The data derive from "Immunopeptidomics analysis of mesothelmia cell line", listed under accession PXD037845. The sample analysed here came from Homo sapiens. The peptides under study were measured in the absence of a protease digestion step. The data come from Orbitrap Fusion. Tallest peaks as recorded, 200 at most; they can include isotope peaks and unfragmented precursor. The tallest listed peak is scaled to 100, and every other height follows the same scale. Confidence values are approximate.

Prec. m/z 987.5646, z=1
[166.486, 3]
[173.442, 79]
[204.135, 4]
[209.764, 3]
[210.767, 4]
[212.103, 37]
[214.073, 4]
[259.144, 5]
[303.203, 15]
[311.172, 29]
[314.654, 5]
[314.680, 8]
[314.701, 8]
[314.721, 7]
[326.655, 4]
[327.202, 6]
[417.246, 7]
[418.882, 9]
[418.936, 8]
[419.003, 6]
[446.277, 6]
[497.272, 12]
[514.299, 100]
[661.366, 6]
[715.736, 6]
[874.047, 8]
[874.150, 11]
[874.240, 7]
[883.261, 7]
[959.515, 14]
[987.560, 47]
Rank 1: GVIGFPNVGK (prob. 0.99)
PTMs: none
Calculated monoisotopic mass: 986.5549 Da
Explained intensity: 48%
Bond coverage: 5 of 9
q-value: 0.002
Species: Homo sapiens
Peaks accounted for: {"514.299": "y5", "987.560": "p", "311.172": "internal-PNV", "303.203": "y3", "497.272": "y5-NH3", "417.246": "y4", "327.202": "b4", "661.366": "y6", "204.135": "y2"}